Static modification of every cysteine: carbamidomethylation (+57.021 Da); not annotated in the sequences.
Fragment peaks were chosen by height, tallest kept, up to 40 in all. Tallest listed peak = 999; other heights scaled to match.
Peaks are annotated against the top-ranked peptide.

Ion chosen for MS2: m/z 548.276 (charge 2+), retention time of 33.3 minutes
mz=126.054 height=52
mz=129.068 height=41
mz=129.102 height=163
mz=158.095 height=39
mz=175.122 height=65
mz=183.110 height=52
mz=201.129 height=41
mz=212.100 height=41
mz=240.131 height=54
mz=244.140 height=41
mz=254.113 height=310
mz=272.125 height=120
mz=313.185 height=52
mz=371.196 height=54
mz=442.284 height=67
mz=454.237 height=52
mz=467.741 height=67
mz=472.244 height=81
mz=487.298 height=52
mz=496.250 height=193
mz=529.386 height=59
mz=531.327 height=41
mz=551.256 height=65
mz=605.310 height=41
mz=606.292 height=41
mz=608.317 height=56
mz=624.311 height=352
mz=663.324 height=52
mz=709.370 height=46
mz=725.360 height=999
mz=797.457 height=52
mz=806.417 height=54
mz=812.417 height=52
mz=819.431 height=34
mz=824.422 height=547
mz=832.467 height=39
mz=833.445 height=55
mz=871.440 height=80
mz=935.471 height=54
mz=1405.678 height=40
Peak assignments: 175.122 = y(1) +R, 496.250 = y(4) +SFS, 624.311 = y(5) +Q, 725.360 = y(6) +T, 824.422 = y(7) +V, 272.125 = b(2) +(ac)-TQ, 371.196 = b(3) +V, 472.244 = b(4) +T, 158.095 = y(1)-NH3, 244.140 = y(2)-H2O, 606.292 = y(5)-H2O, 806.417 = y(7)-H2O, 935.471 = y(8)-NH3, 467.741 = y(8)-H2O++, 254.113 = b(2)-H2O, 454.237 = b(4)-H2O
Leading candidate: (ac)-TQVTQSFSR
Chance of being right: 99%
PTMs: acetylation on the N-terminus
Formula: C46H74N14O17
Monoisotopic mass: 1094.5356 Da
Backbone bonds with an ion: 5 of 8
Source protein: IF rod domain-containing protein (LOC109047310, A0A8C2BDE3)
Location: 2-10
Taxon: Cyprinus carpio

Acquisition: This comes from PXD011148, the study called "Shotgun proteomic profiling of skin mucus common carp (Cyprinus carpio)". Sample origin: Cyprinus carpio. Experimental condition: material: skin mucus; treatment: Ichthyophthirius multifiliis exposure by cohabitation; time: 9 days post-exposure; group: exposed 9 days. Proteolysis: trypsin. The mass spectrometer was TripleTOF 5600.